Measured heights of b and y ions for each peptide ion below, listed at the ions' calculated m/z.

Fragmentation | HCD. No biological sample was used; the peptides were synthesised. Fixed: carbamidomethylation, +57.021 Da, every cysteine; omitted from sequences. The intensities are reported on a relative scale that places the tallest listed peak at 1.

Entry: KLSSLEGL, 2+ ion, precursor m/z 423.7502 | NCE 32
132.1019=1.00 <y1>
189.1234=0.99 <y2>
242.1863=0.10 <b2>
318.1660=0.03 <y3>
329.2183=0.09 <b3>
416.2504=0.14 <b4>
529.3344=0.35 <b5>
658.3770=0.20 <b6>
715.3985=0.21 <b7>

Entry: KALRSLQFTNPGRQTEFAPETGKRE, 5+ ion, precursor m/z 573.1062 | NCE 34
148.0604=0.02 <y1>
245.1426=0.04 <y4 2+>
295.6665=0.18 <y5 2+>
304.1616=0.03 <y2>
335.2239=0.02 <b6 2+>
360.1878=0.02 <y6 2+>
399.2532=0.08 <b7 2+>
408.7141=1.00 <y7 2+>
422.2104=0.02 <y11 3+>
432.2565=0.04 <y3>
444.2327=0.09 <y8 2+>
472.7874=0.08 <b8 2+>
489.2780=0.25 <y4>
517.7669=0.02 <y9 2+>
523.3113=0.09 <b9 2+>
533.3022=0.01 <b14 3+>
566.9848=0.06 <b15 3+>
568.2885=0.05 <y15 3+>
580.3328=0.13 <b10 2+>
590.3256=0.57 <y5>
606.3027=0.02 <y16 3+>
609.9990=0.34 <b16 3+>
639.9853=0.01 <y17 3+>
659.0218=0.07 <b17 3+>
682.7008=0.02 <b18 3+>
689.0081=0.01 <y18 3+>
719.3682=0.25 <y6>
797.4992=0.03 <b7>
798.3997=0.05 <y21 3+>
816.4210=0.53 <y7>
849.9736=0.02 <b15 2+>
851.9290=0.07 <y15 2+>
887.4581=0.07 <y8>
908.9504=0.03 <y16 2+>
914.4948=0.30 <b16 2+>
944.5676=0.01 <b8>
988.0291=0.08 <b17 2+>
1023.5476=0.02 <b18 2+>
1034.5265=0.01 <y9>
1159.6582=0.01 <b10>

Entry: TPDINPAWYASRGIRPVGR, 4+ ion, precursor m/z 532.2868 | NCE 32
175.1190=0.03 <y1>
199.1077=0.08 <b2>
314.1347=0.12 <b3>
411.2388=0.02 <y11 3+>
427.2187=0.02 <b4>
428.2616=0.03 <y4>
473.2652=0.03 <y12 3+>
496.9443=0.01 <y13 3+>
529.2952=0.87 <y14 3+>
534.8229=0.01 <y10 2+>
541.2617=0.04 <b5>
567.3095=0.65 <y15 3+>
605.0042=0.57 <y16 3+>
616.3546=0.04 <y11 2+>
632.3356=0.02 <b17 3+>
643.3465=1.00 <y17 3+>
675.6974=0.37 <y18 3+>
709.3942=0.05 <y12 2+>
744.9128=0.02 <y13 2+>
793.4391=0.12 <y14 2+>
850.4606=0.03 <y15 2+>

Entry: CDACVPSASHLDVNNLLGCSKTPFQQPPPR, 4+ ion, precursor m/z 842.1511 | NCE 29
175.1190=0.06 <y1>
272.1717=0.06 <y2>
276.0649=0.97 <b2>
347.1020=1.00 <b3>
369.2245=0.10 <y3>
466.2773=0.61 <y4>
507.1326=0.42 <b4>
534.2853=0.06 <y9 2+>
543.2106=0.06 <b10 2+>
594.3358=0.13 <y5>
606.2010=0.29 <b5>
721.8641=0.06 <y12 2+>
723.3688=0.06 <y19 3+>
750.3748=0.23 <y13 2+>
806.7498=0.10 <y21 3+>
806.9169=0.23 <y14 2+>
820.8432=0.06 <b15 2+>
859.4395=0.03 <y23 3+>
863.4589=0.16 <y15 2+>
877.3853=0.06 <b16 2+>
920.8010=0.81 <y25 3+>
953.8239=0.16 <y26 3+>
966.5156=0.77 <y8>
977.5018=0.10 <y17 2+>
1027.0360=0.10 <y18 2+>
1030.8464=0.06 <y28 3+>
1067.5632=0.35 <y9>
1084.5494=0.26 <y19 2+>
1141.0916=0.13 <y20 2+>
1209.6210=0.06 <y21 2+>
1282.6902=0.10 <y11>
1380.6980=0.13 <y25 2+>

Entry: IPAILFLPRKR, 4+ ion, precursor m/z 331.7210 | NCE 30
175.1190=0.25 <y1>
186.1274=0.03 <y4 3+>
211.1441=0.23 <b2>
278.6875=0.47 <y4 2+>
282.1812=0.76 <b3>
303.2139=0.04 <y2>
335.2296=0.38 <y5 2+>
395.2653=0.23 <b4>
408.7638=1.00 <y6 2+>
465.3058=0.32 <y7 2+>
521.8478=0.20 <y8 2+>
556.3678=0.19 <y4>
557.3664=0.44 <y9 2+>

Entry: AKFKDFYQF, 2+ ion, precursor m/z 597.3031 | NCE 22
166.0863=0.18 <y1>
200.1394=0.26 <b2>
294.1448=0.18 <y2>
347.2078=0.05 <b3>
450.7343=0.03 <b7 2+>
457.2082=0.06 <y3>
475.3027=0.08 <b4>
497.7371=0.02 <y7 2+>
514.7636=1.00 <b8 2+>
561.7845=0.07 <y8 2+>
590.3297=0.09 <b5>
604.2766=0.05 <y4>
719.3035=0.03 <y5>
737.3981=0.07 <b6>
847.3985=0.08 <y6>
900.4614=0.27 <b7>
994.4669=0.53 <y7>
1028.5200=0.15 <b8>

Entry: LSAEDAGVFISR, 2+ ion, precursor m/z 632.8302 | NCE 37
175.1190=0.20 <y1>
201.1234=0.28 <b2>
262.1510=0.22 <y2>
272.1605=0.06 <b3>
375.2350=0.14 <y3>
401.2031=0.04 <b4>
516.2300=0.02 <b5>
522.3035=0.55 <y4>
621.3719=0.16 <y5>
678.3933=0.85 <y6>
749.4304=1.00 <y7>
864.4574=0.87 <y8>
993.5000=0.44 <y9>
1064.5371=0.47 <y10>
1151.5691=0.37 <y11>

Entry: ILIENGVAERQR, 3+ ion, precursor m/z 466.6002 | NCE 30
175.1190=0.04 <y1>
227.1754=0.11 <b2>
303.1775=0.01 <y2>
408.2278=0.02 <y7 2+>
459.2786=0.02 <y3>
465.2492=0.15 <y8 2+>
529.7705=0.27 <y9 2+>
586.3126=1.00 <y10 2+>
640.3665=0.01 <b6>
642.8546=0.38 <y11 2+>
659.3583=0.01 <y5>

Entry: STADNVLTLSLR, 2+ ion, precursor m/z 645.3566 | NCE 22
175.1190=0.05 <y1>
189.0870=0.16 <b2>
260.1241=0.02 <b3>
288.2030=0.07 <y2>
375.1510=0.10 <b4>
375.2350=0.30 <y3>
488.3191=0.19 <y4>
489.1940=0.08 <b5>
551.3168=0.12 <y10 2+>
588.2624=0.31 <b6>
589.3668=0.48 <y5>
601.8406=0.04 <y11 2+>
701.3464=0.08 <b7>
702.4509=1.00 <y6>
801.5193=0.16 <y7>
802.3941=0.03 <b8>
915.5622=0.12 <y8>
1002.5102=0.01 <b10>
1030.5891=0.15 <y9>
1101.6262=0.16 <y10>

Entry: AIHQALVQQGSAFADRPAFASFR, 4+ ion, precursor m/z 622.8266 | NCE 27
175.1190=0.02 <y1>
185.1284=0.02 <b2>
317.6872=0.06 <b6 2+>
322.1874=0.04 <y2>
367.2214=0.06 <b7 2+>
428.8876=0.01 <y11 3+>
431.2507=0.09 <b8 2+>
450.2459=0.05 <b4>
476.2616=0.10 <y8 2+>
480.2565=0.01 <y4>
495.2800=0.05 <b9 2+>
521.2831=0.16 <b5>
523.7907=0.05 <b10 2+>
533.7751=0.05 <y9 2+>
543.2707=0.01 <y15 3+>
567.3067=0.02 <b11 2+>
569.2936=0.23 <y10 2+>
585.9569=0.02 <y16 3+>
634.3671=0.51 <b6>
642.8278=0.43 <y11 2+>
678.3464=0.30 <y12 2+>
721.8624=0.33 <y13 2+>
733.4355=0.37 <b7>
750.3731=1.00 <y14 2+>
769.3915=0.01 <b15 2+>
795.4148=0.03 <y7>
814.4024=0.62 <y15 2+>
878.4317=0.14 <y16 2+>
927.9659=0.01 <y17 2+>
951.5159=0.01 <y8>
989.5527=0.02 <b9>

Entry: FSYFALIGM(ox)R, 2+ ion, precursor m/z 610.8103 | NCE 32
175.1190=0.12 <y1>
235.1077=0.35 <b2>
303.1756=0.01 <y5 2+>
379.1758=0.43 <y3>
398.1711=0.24 <b3>
412.2284=0.02 <y7 2+>
492.2599=0.51 <y4>
493.7600=0.01 <y8 2+>
605.3439=0.63 <y5>
616.2766=0.02 <b5>
676.3810=0.99 <y6>
729.3607=0.02 <b6>
823.4495=1.00 <y7>
986.5128=0.36 <y8>
1073.5448=0.26 <y9>

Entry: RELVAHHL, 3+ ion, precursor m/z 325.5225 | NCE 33
132.1019=0.03 <y1>
203.6135=0.02 <y3 2+>
239.1321=0.02 <y4 2+>
269.1608=0.77 <y2>
285.1739=0.03 <b5 2+>
286.1510=1.00 <b2>
399.2350=0.64 <b3>
406.2197=0.10 <y3>
477.2568=0.09 <y4>
498.3035=0.08 <b4>
569.3406=0.05 <b5>
576.3253=0.01 <y5>
706.3995=0.05 <b6>

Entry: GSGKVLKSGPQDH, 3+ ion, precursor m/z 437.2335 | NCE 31
145.0608=0.29 <b2>
156.0768=0.84 <y1>
248.6112=0.45 <y4 2+>
271.1037=0.35 <y2>
277.1219=0.20 <y5 2+>
320.6379=0.17 <y6 2+>
330.1772=0.11 <b4>
335.7159=0.02 <b7 2+>
379.2320=0.14 <b8 2+>
384.6854=0.31 <y7 2+>
399.1623=0.11 <y3>
407.7427=0.06 <b9 2+>
429.2456=0.39 <b5>
441.2274=0.26 <y8 2+>
490.7616=0.39 <y9 2+>
496.2150=0.48 <y4>
542.3297=0.36 <b6>
553.2365=0.56 <y5>
554.8091=0.11 <y10 2+>
577.8118=0.12 <b12 2+>
583.3198=0.32 <y11 2+>
626.8359=0.02 <y12 2+>
640.2686=1.00 <y6>
670.4246=0.08 <b7>
757.4567=0.02 <b8>
768.3635=0.22 <y7>
814.4781=0.02 <b9>
881.4476=0.11 <y8>
980.5160=0.04 <y9>

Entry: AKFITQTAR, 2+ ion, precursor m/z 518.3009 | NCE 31
175.1190=0.03 <y1>
200.1394=0.27 <b2>
246.1561=0.01 <y2>
347.2078=0.15 <b3>
460.2918=0.04 <b4>
475.2623=0.06 <y4>
482.7823=0.11 <y8 2+>
576.3100=0.38 <y5>
689.3981=0.41 <b6>
836.4625=1.00 <y7>